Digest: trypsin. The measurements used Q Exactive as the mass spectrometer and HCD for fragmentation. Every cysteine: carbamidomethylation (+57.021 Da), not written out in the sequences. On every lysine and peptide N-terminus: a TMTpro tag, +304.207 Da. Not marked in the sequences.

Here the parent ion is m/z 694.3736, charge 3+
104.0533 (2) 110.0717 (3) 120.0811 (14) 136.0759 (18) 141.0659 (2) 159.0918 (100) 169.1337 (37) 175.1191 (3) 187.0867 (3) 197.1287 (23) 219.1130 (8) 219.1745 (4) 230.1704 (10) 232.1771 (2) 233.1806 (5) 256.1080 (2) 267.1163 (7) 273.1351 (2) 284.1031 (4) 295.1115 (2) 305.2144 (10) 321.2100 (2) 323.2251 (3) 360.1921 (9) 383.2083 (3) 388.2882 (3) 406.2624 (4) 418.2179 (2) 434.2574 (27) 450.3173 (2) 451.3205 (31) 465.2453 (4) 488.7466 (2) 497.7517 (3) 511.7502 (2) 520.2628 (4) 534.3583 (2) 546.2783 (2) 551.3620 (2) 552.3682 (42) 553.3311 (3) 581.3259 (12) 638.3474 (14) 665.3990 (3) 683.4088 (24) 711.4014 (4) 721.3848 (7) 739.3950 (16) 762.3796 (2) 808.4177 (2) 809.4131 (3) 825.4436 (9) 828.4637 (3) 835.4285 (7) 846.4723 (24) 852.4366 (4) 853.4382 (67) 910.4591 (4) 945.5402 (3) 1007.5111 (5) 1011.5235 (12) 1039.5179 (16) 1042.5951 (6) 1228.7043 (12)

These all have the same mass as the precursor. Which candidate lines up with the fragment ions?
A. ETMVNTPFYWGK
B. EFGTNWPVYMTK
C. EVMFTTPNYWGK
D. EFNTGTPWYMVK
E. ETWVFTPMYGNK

The answer is B. Series b and y, matched ions: 2 for A, 12 for B, 2 for C, 4 for D and 3 for E.

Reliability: 0.99
Ions assigned: [(451.3205, "y1"), (552.3682, "y2"), (683.4088, "y3"), (846.4723, "y4"), (945.5402, "y5"), (1042.5951, "y6"), (434.2574, "b1"), (581.3259, "b2"), (638.3474, "b3"), (739.3950, "b4"), (853.4382, "b5"), (1039.5179, "b6"), (534.3583, "y2-H2O"), (665.3990, "y3-H2O"), (828.4637, "y4-H2O"), (721.3848, "b4-H2O"), (835.4285, "b5-H2O"), (406.2624, "a1"), (553.3311, "a2"), (711.4014, "a4"), (825.4436, "a5"), (1011.5235, "a6"), (169.1337, "internal PV-CO"), (197.1287, "internal PV"), (267.1163, "internal YM-CO"), (295.1115, "internal YM"), (360.1921, "internal PVY"), (383.2083, "internal WPV"), (104.0533, "M immonium"), (120.0811, "F immonium"), (136.0759, "Y immonium"), (159.0918, "W immonium"), (305.2144, "intact tag")]